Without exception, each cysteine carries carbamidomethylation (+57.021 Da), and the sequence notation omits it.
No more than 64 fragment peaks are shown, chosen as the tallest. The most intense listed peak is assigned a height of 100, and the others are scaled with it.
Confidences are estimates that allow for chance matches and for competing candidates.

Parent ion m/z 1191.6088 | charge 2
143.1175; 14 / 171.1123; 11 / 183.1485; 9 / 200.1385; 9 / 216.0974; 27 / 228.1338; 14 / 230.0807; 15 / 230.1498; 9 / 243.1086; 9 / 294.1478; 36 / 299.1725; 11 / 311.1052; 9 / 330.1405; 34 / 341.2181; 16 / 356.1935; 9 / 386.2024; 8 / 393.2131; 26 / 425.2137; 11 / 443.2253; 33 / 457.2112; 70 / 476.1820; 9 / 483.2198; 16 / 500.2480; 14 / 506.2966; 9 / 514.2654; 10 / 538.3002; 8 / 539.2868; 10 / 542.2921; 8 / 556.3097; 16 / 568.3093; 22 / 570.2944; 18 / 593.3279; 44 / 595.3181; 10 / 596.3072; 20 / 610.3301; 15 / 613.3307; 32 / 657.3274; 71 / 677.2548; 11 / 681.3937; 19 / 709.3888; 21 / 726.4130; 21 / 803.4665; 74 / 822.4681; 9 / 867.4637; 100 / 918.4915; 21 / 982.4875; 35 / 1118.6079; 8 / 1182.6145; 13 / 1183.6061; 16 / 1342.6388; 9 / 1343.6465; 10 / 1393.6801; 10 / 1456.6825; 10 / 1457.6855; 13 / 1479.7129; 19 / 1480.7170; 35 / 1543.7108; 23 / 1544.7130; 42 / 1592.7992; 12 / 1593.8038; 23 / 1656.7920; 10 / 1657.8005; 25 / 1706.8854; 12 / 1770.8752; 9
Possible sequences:
#1 AVSQNLLLSNCSIDPISIYM[Oxidation]K (99%)
Elemental formula: C103H172N26O34S2
Intensity explained: 78%
Backbone bonds with an ion: 15 of 20
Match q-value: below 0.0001
Observed mass: 2381.203 Da
Assigned peaks:
| m/z | ion |
|---|---|
| 143.1175 | a2 |
| 171.1123 | b2 |
| 200.1385 | internal NL-CO |
| 216.0974 | internal SQ |
| 228.1338 | internal NL |
| 230.1498 | a3 |
| 243.1086 | internal QN |
| 294.1478 | y2 |
| 311.1052 | internal YM[Oxidation] |
| 330.1405 | internal SQN |
| 341.2181 | internal NLL |
| 356.1935 | internal QNL |
| 386.2024 | b4 |
| 393.2131 | y3-CH4SO |
| 443.2253 | internal SQNL |
| 457.2112 | y3 |
| 476.1820 | internal CSID |
| 483.2198 | b5-NH3 |
| 500.2480 | b5 |
| 506.2966 | y4-CH4SO |
| 570.2944 | y4 |
| 593.3279 | y5-CH4SO |
| 595.3181 | b6-H2O |
| 596.3072 | b6-NH3 |
| 613.3307 | b6 |
| 657.3274 | y5 |
| 709.3888 | b7-NH3 |
| 726.4130 | b7 |
| 803.4665 | y7-CH4SO |
| 822.4681 | b8-NH3 |
| 867.4637 | y7 |
| 918.4915 | y8-CH4SO |
| 982.4875 | y8 |
| 1118.6079 | y10-CH4SO |
| 1182.6145 | y10 |
| 1342.6388 | y11 |
| 1343.6465 | y11 iso1 |
| 1456.6825 | y12 |
| 1457.6855 | y12 iso1 |
| 1479.7129 | y13-CH4SO |
| 1543.7108 | y13 |
| 1544.7130 | y13 iso1 |
| 1592.7992 | y14-CH4SO |
| 1656.7920 | y14 |

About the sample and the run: The material is from Lathyrus oleraceus. The study asks how lipids move from the chloroplast envelope to the thylakoid membrane, testing for direct membrane contacts. Pea chloroplast membranes were split into inner envelope and thylakoid fractions and then separated on continuous sucrose gradients. Serial gradient fractions were profiled by proteomics to find proteins enriched in an intermediate-density membrane population. Recorded for this sample: material: chloroplast membrane fraction; extract: sucrose gradient membrane fraction, in-gel tryptic digest. Digestion of the proteins employed trypsin. Acquisition was done on Orbitrap Eclipse.